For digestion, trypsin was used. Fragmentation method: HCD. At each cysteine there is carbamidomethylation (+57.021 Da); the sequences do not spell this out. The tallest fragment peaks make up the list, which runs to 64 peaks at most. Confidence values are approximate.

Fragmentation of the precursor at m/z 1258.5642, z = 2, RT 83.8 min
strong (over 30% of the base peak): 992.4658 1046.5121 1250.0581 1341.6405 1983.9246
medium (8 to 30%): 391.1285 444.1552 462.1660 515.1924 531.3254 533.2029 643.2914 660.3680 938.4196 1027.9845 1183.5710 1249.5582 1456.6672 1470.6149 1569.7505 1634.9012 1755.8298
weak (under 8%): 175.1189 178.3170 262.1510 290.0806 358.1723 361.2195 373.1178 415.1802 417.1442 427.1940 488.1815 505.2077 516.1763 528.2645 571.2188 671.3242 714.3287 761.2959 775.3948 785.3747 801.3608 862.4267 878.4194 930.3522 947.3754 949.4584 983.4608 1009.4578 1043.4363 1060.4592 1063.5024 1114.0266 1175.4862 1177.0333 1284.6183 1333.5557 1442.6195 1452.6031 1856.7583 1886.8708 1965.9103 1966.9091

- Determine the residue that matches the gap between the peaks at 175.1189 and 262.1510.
  Observed 87.0321, residue mass 87.0320, matched to serine (S).

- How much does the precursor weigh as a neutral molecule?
  2515.114 Da, from (m/z − 1.00728) × 2.

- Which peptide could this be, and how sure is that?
  CNTAAPM(+15.99)WLNGTHPSSDEGIVSR
Posterior probability: 99%

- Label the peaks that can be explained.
  175.1189 -> y1, 262.1510 -> y2, 358.1723 -> NTAA internal, 361.2195 -> y3, 415.1802 -> DEGI internal, 531.3254 -> y5, 660.3680 -> y6, 671.3242 -> y13²⁺, 775.3948 -> y7, 862.4267 -> y8, 930.3522 -> b8-H2O, 949.4584 -> y9, 1043.4363 -> b9-H2O, 1046.5121 -> y10, 1183.5710 -> y11, 1249.5582 -> precursor-H2O²⁺, 1250.0581 -> precursor-NH3²⁺, 1284.6183 -> y12, 1333.5557 -> b12, 1341.6405 -> y13, 1452.6031 -> b13-H2O, 1470.6149 -> b13, 1856.7583 -> b17

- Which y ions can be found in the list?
  y1, y2, y3, y5, y6, y7, y8, y9, y10, y11, y12 and y13.